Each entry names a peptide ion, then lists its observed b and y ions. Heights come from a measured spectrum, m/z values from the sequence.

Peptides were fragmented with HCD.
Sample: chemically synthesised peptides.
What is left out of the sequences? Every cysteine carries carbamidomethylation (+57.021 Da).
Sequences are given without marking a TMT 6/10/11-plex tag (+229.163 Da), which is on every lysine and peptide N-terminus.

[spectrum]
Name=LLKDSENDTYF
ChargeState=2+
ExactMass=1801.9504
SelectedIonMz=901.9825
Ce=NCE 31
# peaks
166.09=1 [y1]
329.15=4 [y2]
343.25=7 [b1]
456.34=3 [b2]
508.33=2 [b5++]
572.85=8 [b6++]
629.87=8 [b7++]
687.39=100 [b8++]
737.91=52 [b9++]
813.60=2 [b3]
819.44=31 [b10++]
875.34=1 [y7]
928.62=6 [b4]
1015.66=1 [b5]
1144.70=3 [b6]
1258.74=2 [b7]
1347.63=2 [y9]
1373.77=5 [b8]
1460.71=4 [y10]
1474.82=2 [b9]

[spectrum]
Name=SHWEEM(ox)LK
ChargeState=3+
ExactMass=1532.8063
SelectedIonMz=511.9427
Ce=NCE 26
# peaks
227.63=2 [b2++]
317.20=3 [b1]
318.70=14 [y3++]
320.67=30 [b3++]
376.28=94 [y1]
383.22=12 [y4++]
385.20=95 [b4++]
449.72=87 [b5++]
454.26=83 [b2]
489.36=76 [y2]
523.23=100 [b6++]
540.78=16 [y6++]
579.78=17 [b7++]
636.40=35 [y3]
640.34=23 [b3]
765.44=42 [y4]
769.38=28 [b4]
894.48=15 [y5]
898.43=12 [b5]
1045.46=2 [b6]

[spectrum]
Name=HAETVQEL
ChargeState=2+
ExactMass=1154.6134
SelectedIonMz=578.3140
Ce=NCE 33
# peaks
132.10=25 [y1]
261.14=5 [y2]
334.68=84 [b4++]
367.23=10 [b1]
384.22=37 [b5++]
389.20=10 [y3]
438.27=8 [b2]
448.25=74 [b6++]
488.27=3 [y4]
512.77=38 [b7++]
567.31=32 [b3]
668.36=94 [b4]
767.42=100 [b5]
895.48=45 [b6]
1024.53=8 [b7]